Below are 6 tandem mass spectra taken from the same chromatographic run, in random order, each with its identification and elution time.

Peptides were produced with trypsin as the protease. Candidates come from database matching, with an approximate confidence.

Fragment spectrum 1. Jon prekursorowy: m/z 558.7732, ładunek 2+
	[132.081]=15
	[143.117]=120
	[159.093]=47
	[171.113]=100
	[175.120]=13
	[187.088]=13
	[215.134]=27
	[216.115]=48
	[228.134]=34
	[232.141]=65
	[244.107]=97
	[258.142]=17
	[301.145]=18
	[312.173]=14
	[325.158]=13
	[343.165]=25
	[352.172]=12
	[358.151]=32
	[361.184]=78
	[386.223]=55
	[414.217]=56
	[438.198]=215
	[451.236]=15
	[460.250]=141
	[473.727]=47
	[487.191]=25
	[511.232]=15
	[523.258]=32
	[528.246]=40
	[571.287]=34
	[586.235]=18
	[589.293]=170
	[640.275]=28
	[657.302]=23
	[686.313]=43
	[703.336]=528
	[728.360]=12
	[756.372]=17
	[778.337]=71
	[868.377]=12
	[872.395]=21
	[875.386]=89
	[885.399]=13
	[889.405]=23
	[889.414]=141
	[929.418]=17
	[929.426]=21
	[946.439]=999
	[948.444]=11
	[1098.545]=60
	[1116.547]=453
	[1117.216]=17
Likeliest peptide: AVGWNEVEGR (99%)
Annotated peaks: 143.12: a2, 159.09: imm W, 171.11: b2, 175.12: y1, 216.12: internal-GW-CO, 228.13: b3, 232.14: y2, 244.11: internal-GW, 343.17: internal-NEV, 352.17: y6++, 358.15: internal-GWN, 361.18: y3, 386.22: a4, 414.22: b4, 460.25: y4, 473.73: y8++, 487.19: internal-GWNE, 511.23: b5-NH3, 523.26: y9++, 528.25: b5, 571.29: y5-H2O, 589.29: y5, 640.28: b6-NH3, 657.30: b6, 686.31: y6-NH3, 703.34: y6, 756.37: b7, 868.38: b8-NH3, 872.40: y7-NH3, 885.40: b8, 889.41: y7, 929.42: y8-NH3, 946.44: y8, 1116.55: prec
RT: 31.3 min

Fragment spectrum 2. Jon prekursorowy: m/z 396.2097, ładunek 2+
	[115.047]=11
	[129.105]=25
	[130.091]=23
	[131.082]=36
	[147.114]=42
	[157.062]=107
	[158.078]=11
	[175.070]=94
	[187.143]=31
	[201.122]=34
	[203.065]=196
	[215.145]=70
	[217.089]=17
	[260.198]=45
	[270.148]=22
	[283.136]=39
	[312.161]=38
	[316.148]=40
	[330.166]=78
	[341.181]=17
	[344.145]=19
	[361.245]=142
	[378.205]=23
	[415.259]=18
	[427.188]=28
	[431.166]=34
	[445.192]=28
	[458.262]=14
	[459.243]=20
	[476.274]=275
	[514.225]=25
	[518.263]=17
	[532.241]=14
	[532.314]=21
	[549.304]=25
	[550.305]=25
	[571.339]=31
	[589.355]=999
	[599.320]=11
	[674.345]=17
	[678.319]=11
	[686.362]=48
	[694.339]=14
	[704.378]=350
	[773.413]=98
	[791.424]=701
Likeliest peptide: SDLDTLK (99%)
Annotated peaks: 129.11: y1-H2O, 130.09: y1-NH3, 147.11: y1, 175.07: a2, 203.07: b2, 260.20: y2, 316.15: b3, 330.17: internal-LDT, 344.15: internal-DLD, 361.25: y3, 431.17: b4, 445.19: internal-DLDT, 458.26: y4-H2O, 459.24: y4-NH3, 476.27: y4, 514.23: b5-H2O, 532.24: b5, 571.34: y5-H2O, 589.36: y5, 686.36: y6-H2O, 704.38: y6, 791.42: prec
RT: 21.3 min

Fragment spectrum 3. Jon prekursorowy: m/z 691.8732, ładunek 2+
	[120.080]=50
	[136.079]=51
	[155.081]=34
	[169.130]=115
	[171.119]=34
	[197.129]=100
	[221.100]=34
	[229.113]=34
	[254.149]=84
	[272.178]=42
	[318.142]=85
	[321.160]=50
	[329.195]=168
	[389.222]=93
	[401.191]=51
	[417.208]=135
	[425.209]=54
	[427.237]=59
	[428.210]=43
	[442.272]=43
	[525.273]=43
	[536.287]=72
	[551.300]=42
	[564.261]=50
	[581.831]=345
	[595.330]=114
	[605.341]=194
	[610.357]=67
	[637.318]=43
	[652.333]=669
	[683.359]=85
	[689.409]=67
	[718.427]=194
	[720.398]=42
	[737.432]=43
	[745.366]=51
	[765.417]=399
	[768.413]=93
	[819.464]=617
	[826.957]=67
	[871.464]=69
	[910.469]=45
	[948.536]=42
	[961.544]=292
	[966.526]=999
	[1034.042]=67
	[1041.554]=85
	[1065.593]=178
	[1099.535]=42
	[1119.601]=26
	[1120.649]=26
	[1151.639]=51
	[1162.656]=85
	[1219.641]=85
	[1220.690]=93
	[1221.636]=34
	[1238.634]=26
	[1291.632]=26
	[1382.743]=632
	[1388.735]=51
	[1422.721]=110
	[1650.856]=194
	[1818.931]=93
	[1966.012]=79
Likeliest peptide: YGPVFTIYLGPR (99%)
Annotated peaks: 120.08: imm F, 136.08: a1, 155.08: internal-GP, 169.13: internal-PV-CO, 197.13: internal-PV, 221.10: b2, 254.15: internal-GPV, 272.18: y2, 318.14: b3, 329.20: y3, 389.22: a4, 417.21: b4, 442.27: y4, 525.27: internal-FTIY, 536.29: a5, 564.26: b5, 581.83: y10++, 605.34: y5, 610.36: y11++, 683.36: prec-NH3++, 718.43: y6, 819.46: y7, 948.54: y8-H2O, 966.53: y8, 1065.59: y9, 1162.66: y10, 1219.64: y11, 1382.74: prec
RT: 59.7 min

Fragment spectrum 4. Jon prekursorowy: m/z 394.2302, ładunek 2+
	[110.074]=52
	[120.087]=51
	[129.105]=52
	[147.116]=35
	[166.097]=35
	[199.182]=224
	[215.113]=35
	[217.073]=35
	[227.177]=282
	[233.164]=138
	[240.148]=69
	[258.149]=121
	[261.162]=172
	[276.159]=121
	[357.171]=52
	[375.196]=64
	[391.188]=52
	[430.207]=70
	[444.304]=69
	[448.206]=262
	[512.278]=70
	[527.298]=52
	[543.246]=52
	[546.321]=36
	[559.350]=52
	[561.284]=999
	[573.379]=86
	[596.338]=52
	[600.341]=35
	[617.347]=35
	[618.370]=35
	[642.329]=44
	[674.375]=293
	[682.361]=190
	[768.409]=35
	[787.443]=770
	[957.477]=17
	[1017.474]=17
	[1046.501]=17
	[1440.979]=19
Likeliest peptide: LLIGDEK (99%)
Annotated peaks: 129.11: y1-H2O, 147.12: y1, 199.18: a2, 227.18: b2, 258.15: y2-H2O, 276.16: y2, 391.19: y3, 430.21: y4-H2O, 448.21: y4, 561.28: y5, 674.38: y6
RT: 24.7 min

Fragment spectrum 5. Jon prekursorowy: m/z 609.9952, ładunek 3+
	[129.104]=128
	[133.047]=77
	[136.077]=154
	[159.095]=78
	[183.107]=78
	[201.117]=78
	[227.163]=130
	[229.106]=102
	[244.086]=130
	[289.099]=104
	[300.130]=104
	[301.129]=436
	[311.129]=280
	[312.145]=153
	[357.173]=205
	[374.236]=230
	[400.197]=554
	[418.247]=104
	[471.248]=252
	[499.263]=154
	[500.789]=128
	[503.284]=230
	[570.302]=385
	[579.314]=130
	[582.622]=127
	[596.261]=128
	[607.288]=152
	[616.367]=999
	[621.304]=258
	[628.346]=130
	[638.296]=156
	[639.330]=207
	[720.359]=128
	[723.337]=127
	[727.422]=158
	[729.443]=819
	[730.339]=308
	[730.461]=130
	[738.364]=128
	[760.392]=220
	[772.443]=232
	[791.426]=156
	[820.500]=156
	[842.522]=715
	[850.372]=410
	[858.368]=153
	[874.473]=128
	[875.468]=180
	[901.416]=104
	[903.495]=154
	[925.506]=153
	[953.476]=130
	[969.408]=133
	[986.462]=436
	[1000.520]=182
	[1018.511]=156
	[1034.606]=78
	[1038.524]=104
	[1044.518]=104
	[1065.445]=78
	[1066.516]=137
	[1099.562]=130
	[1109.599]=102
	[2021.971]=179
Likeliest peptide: YHVVAC[+57.0215]QQLLLENLK (99%)
Annotated peaks: 129.10: y1-H2O, 136.08: imm Y, 289.10: internal-C[+57.0215]Q, 301.13: b2, 357.17: internal-LEN, 374.24: y3, 400.20: b3, 499.26: b4, 503.28: y4, 570.30: b5, 616.37: y5, 729.44: y6, 730.34: b6, 842.52: y7, 858.37: b7, 969.41: b8-NH3, 986.46: b8, 1099.56: b9
RT: 45.9 min

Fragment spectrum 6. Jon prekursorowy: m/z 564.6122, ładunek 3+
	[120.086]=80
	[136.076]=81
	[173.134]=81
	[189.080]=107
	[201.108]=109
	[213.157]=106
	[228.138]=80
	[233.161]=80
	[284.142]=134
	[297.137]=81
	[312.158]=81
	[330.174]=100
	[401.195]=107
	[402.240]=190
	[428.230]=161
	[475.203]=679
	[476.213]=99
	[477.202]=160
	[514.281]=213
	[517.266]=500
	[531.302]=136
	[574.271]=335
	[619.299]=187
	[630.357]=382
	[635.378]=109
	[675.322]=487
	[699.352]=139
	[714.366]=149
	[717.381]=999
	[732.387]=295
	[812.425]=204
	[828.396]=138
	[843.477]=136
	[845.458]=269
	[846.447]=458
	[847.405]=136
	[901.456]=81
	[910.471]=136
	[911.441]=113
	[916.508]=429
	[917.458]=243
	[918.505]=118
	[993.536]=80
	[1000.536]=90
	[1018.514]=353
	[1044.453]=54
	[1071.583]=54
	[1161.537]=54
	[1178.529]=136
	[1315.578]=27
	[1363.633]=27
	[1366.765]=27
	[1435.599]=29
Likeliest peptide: DTIALC[+57.0215]TAESIDNLR (99%)
Annotated peaks: 189.08: a2, 312.16: b3-H2O, 401.20: b4, 402.24: y3, 514.28: b5, 517.27: y4, 630.36: y5, 699.35: y6-H2O, 717.38: y6, 828.40: b8-H2O, 917.46: y8, 1018.51: y9, 1044.45: b10-H2O, 1178.53: y10
RT: 52.7 min